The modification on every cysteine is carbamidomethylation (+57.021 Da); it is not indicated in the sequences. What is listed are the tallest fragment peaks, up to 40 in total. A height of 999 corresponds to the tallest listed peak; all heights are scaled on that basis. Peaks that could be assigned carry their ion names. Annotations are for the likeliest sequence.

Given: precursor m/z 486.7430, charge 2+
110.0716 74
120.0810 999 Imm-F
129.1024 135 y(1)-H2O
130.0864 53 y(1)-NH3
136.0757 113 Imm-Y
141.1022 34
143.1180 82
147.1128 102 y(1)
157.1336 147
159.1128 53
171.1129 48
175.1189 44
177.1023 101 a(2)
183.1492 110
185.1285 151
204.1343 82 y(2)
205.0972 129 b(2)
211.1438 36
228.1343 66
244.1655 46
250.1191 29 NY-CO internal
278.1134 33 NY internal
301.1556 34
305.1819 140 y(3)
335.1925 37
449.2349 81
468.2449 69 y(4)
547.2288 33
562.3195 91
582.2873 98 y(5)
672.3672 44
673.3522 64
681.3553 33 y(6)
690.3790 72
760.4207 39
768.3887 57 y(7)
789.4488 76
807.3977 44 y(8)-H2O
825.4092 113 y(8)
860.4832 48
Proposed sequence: FGSVNYTGK
Probability: 99%
Alternatives: none in contention
Modified residues: none | Calculated monoisotopic mass: 971.4712 Da | Mass error: +0.2 ppm | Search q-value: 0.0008 | Order not fixed by the main ion series: none

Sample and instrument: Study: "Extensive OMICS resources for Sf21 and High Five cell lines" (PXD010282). The study's record names Spodoptera frugiperda and Trichoplusia ni. Sample details: strain: Sf21; material: cells; extract: tryptic peptides, high pH reversed-phase prefractionated; method: MaxQuant Andromeda peak list, HCD FTMS. The proteins were cleaved with trypsin. The peak lists were processed by MaxQuant, which moves fragments of known charge to their 1+ m/z.